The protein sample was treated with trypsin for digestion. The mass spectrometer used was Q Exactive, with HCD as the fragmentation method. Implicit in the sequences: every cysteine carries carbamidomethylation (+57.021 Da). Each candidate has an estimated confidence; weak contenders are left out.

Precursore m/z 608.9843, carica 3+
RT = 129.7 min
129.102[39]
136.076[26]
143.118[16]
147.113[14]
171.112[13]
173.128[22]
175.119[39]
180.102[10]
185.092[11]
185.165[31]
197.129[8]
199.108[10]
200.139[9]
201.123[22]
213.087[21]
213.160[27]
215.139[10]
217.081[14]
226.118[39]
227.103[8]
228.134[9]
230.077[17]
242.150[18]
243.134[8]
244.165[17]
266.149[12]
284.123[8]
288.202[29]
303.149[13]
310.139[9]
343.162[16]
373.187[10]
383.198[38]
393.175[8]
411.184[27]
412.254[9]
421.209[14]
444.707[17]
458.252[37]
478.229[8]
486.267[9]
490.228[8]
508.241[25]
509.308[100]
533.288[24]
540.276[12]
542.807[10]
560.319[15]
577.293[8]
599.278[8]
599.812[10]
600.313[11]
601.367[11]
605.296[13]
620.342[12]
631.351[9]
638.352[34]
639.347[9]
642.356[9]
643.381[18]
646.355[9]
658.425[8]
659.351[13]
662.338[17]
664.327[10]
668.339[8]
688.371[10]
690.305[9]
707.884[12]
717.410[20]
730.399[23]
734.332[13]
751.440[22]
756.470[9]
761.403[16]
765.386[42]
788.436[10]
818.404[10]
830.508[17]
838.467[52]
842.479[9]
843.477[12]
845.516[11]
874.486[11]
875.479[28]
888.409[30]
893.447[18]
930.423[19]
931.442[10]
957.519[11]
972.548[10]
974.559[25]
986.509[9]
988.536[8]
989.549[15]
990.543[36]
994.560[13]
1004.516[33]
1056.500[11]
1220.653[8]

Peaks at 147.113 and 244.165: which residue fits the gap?
The match is proline (P): gap 97.052, residue mass 97.053.

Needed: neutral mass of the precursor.
1823.931 Da, the result of (m/z minus 1.00728) times 3.

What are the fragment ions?
147.11 is y1; 244.17 is y2; 412.25 is y4; 509.31 is y5; 638.35 is y6; 751.44 is y7; 838.47 is y8; 994.56 is y10; 1220.65 is y12; 659.35 is y13²⁺; 707.88 is y14²⁺; 213.09 is b2; 310.14 is b3; 411.18 is b4; 508.24 is b5; 605.30 is b6; 888.41 is b9; 129.10 is y1-H2O; 620.34 is y6-H2O; 393.18 is b4-H2O; 490.23 is b5-H2O; 1056.50 is b11-H2O; 185.09 is a2; 266.15 is int PPA; 284.12 is int PEG; 421.21 is int PPPE; 478.23 is int PPPEG

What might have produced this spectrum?
PDPTPPPEGVSLEPPAPK
Reliability: 99%
Alternative assignments: nothing close

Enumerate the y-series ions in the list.
y1, y2, y4, y5, y6, y7, y8, y10, y12, y13 and y14.

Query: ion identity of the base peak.
It is y5 at m/z 509.308: the last 5 residues (PPAPK), charge 1+.

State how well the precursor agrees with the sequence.
The calculated m/z equals 608.9841; accordingly, the error equals +0.3 ppm.